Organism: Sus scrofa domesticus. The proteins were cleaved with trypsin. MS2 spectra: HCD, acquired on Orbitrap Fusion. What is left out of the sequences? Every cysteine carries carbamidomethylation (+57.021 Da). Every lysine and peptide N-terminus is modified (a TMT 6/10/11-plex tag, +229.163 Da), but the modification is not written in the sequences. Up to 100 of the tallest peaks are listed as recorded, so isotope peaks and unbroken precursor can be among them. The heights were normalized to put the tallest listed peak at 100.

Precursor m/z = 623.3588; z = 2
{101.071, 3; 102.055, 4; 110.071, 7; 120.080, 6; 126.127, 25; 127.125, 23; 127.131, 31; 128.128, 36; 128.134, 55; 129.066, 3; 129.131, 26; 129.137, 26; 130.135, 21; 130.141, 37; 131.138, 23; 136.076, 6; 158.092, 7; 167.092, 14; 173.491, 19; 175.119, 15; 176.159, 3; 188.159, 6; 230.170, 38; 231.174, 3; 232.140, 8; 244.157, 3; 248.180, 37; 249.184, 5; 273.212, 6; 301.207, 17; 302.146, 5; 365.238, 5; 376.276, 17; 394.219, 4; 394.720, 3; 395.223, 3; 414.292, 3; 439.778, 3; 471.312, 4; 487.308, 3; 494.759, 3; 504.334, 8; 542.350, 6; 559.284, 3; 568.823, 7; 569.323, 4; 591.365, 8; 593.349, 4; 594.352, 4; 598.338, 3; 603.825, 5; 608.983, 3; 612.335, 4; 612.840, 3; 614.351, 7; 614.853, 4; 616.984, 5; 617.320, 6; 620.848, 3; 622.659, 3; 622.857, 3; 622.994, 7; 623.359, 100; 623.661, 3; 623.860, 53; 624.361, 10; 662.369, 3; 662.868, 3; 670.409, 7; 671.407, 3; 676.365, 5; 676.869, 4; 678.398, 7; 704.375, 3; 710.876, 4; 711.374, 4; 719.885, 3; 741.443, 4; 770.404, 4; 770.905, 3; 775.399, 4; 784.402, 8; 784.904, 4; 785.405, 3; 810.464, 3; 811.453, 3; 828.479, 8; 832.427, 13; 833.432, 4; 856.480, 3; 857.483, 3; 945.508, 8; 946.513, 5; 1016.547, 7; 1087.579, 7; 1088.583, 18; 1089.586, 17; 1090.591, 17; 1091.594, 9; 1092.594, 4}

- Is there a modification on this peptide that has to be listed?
  No, there is none to report.

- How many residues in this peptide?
  It contains 11 residues.

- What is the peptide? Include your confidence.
  ALGAQASVGSR
ID confidence: very strong, 99%
Competing matches: none close

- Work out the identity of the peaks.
  623.359 [p^2], 128.134 [reporter ion], 623.860 [p^2 13C], 230.170 [whole tag], 130.141 [reporter ion], 128.128 [reporter ion], 127.131 [reporter ion], 129.131 [reporter ion], 129.137 [reporter ion], 126.127 [reporter ion], 127.125 [reporter ion], 131.138 [reporter ion], 130.135 [reporter ion], 301.207 [b(1)], 175.119 [y(1)], 832.427 [y(9)], 624.361 [p^2 13C2], 945.508 [y(10)], 828.479 [b(7)], 670.409 [b(5)], 614.351 [p-18^2], 158.092 [y(1)-17], 273.212 [a(1)], 542.350 [b(4)], 302.146 [y(3)-17], 946.513 [y(10) 13C], 471.312 [b(3)], 833.432 [y(9) 13C], 741.443 [b(6)], 614.853 [p-18^2 13C], 775.399 [y(8)], 414.292 [b(2)], 811.453 [b(7)-17], 559.284 [y(6)-17], 231.174 [whole tag 13C], 704.375 [y(7)], 810.464 [b(7)-18], 101.071 [imm Q], 671.407 [b(5) 13C]